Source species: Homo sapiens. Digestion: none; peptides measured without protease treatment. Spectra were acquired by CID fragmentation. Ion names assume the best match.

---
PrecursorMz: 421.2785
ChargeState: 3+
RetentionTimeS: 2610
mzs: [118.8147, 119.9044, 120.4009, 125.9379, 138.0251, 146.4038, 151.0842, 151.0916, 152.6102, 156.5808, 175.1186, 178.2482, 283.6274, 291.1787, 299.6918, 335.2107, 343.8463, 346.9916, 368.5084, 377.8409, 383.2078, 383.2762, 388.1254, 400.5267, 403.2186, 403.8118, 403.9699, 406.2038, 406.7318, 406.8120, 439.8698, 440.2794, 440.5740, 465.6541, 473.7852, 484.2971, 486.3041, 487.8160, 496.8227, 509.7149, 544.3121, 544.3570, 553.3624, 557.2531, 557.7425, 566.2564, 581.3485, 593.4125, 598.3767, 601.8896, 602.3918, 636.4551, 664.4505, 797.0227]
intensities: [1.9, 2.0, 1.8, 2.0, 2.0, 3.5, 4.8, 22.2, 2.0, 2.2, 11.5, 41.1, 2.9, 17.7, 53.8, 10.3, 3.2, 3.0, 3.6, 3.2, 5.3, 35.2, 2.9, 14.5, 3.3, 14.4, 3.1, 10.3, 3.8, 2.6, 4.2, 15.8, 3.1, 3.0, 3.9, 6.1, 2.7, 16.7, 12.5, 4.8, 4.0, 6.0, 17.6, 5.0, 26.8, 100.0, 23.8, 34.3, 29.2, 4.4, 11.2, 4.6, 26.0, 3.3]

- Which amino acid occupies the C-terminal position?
  Arginine, R.

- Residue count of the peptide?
  11 residues long.

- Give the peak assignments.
  175.1186 is y1 +R, 598.3767 is y5, 299.6918 is y5 2+, 335.2107 is y6 2+ +A, 440.2794 is y8 2+ +PL, 496.8227 is y9 2+ +L, 553.3624 is y10 2+ +L, 383.2762 is b3 +RLL, 593.4125 is b5 +PL, 664.4505 is b6 +A, 487.8160 is b9 2+ +PGR, 544.3570 is b10 2+ +L, 484.2971 is y4-NH3, 581.3485 is y5-NH3, 291.1787 is y5-NH3 2+, 636.4551 is a6

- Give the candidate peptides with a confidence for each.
  RLLPLAPGRLR - almost certain

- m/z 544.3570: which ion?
  The ion b10 2+ accounts for m/z 544.3570: the first 10 residues (RLLPLAPGRL), charge 2+.